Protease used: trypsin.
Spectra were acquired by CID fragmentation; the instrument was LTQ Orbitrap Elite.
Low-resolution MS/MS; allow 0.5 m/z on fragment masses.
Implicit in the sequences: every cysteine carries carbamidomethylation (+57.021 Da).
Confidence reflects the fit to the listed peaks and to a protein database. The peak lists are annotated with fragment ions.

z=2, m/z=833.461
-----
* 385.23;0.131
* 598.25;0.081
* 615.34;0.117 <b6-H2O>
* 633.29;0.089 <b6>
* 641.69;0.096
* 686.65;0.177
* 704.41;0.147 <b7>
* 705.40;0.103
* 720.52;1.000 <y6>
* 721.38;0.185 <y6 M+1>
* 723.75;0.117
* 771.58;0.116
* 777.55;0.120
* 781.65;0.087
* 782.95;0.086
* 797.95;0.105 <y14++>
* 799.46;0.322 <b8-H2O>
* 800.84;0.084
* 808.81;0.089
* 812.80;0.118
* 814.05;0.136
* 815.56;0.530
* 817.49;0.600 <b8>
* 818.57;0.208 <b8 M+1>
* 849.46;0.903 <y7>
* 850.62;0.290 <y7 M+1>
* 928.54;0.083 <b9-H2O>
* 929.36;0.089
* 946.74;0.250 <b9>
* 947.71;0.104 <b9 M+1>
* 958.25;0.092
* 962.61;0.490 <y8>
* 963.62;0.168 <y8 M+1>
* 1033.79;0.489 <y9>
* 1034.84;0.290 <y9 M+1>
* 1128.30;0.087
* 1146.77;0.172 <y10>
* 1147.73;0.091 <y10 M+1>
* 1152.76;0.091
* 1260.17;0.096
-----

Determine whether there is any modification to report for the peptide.
Yes - a heavy SILAC label on R15.

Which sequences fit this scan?
ATSFLLALEPELEAR[+6.0201] [firm, 99%]

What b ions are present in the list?
b6, b7, b8 and b9.

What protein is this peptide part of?
Dolichyl-diphosphooligosaccharide--protein glycosyltransferase subunit 1 (RPN1, P04843), residues 66 to 80.

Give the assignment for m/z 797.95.
m/z 797.95 = y14++; the last 14 residues (TSFLLALEPELEAR), charge 2+.